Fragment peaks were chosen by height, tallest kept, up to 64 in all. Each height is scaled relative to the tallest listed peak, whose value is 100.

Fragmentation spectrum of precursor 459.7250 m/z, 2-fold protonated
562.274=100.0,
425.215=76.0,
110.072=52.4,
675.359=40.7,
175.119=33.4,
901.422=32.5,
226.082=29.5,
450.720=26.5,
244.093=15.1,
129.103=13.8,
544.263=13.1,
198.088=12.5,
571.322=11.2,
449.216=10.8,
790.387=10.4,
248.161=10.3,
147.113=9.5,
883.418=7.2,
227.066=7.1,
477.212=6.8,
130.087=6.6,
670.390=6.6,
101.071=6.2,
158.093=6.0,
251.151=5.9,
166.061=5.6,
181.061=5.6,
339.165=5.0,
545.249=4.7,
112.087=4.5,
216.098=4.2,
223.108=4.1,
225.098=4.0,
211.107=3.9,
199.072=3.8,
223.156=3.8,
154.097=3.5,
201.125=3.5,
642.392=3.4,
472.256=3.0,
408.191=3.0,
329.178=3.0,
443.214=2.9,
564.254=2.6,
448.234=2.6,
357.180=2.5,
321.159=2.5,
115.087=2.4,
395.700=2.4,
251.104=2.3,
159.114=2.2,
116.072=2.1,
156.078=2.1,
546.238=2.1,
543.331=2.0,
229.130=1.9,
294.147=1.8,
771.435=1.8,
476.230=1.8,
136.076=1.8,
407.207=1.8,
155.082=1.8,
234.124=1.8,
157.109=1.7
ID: QDIHSYR
Estimated probability: 99%
Runners-up: n/a
Molecular formula: C39H59N13O13
Backbone bonds with an ion: 5 of 6
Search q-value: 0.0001
Observed mass: 917.435 Da
Order not shown by the fragments: S5-Y6
Fragment assignments: 101.07 (a1), 110.07 (imm H), 112.09 (imm R-NH3), 136.08 (imm Y), 157.11 (y1-H2O), 158.09 (y1-NH3), 175.12 (y1), 216.10 (a2), 223.11 (internal SY-CO), 223.16 (internal IH-CO), 225.10 (internal HS), 226.08 (b2-H2O), 227.07 (b2-NH3), 244.09 (b2), 251.10 (internal SY), 251.15 (internal IH), 321.16 (y2-NH3), 339.17 (b3-H2O), 357.18 (b3), 395.70 (y6++), 407.21 (y3-H2O), 408.19 (y3-NH3), 425.22 (y3), 450.72 (precursor-H2O++), 476.23 (b4-H2O), 477.21 (b4-NH3), 544.26 (y4-H2O), 545.25 (y4-NH3), 562.27 (y4), 675.36 (y5), 790.39 (y6)

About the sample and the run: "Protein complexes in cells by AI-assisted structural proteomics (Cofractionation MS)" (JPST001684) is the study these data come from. The sample was taken from Bacillus subtilis subsp. subtilis str. 168. Conditions of this sample: strain: 168. Proteolytic enzyme: trypsin. Data were collected on Q Exactive.